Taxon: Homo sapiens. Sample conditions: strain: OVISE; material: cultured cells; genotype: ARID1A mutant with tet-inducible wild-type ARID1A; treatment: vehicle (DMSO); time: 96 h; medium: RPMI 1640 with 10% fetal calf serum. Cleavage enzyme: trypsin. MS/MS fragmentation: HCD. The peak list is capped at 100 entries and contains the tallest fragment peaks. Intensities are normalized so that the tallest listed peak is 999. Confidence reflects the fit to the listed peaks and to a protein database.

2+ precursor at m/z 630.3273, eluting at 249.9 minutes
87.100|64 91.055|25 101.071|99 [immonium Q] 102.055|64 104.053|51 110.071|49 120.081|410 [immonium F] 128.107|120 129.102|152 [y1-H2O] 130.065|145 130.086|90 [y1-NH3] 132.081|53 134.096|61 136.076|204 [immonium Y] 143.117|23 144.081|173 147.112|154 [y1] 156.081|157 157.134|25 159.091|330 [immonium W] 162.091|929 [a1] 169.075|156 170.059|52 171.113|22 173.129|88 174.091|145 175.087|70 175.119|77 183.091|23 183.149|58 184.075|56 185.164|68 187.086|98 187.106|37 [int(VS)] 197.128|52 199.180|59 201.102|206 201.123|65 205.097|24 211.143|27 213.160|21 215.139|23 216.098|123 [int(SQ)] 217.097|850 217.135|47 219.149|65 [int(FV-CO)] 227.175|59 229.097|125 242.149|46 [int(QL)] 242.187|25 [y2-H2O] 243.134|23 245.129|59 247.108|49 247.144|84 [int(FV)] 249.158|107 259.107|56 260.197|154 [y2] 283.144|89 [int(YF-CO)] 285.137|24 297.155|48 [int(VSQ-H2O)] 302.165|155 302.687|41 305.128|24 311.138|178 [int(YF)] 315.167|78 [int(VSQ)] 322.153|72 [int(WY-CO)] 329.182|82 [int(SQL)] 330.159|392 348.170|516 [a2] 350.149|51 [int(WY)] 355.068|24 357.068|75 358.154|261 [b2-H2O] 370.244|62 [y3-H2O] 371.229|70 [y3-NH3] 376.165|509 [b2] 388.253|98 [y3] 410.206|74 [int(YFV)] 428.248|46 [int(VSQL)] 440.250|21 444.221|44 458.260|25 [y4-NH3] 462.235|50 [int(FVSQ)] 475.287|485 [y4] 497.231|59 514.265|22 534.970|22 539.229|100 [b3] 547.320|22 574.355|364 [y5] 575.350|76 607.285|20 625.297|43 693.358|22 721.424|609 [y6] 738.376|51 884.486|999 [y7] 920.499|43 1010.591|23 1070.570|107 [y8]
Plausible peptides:
- (ac)-FWYFVSQLK	0.99
Mods: acetylation on the N-terminus
Theoretical neutral mass: 1258.6386 Da
Mass error: +1.1 ppm
Explained intensity: 61%
Bond coverage: 8 of 8
Observed mass: 1258.640 Da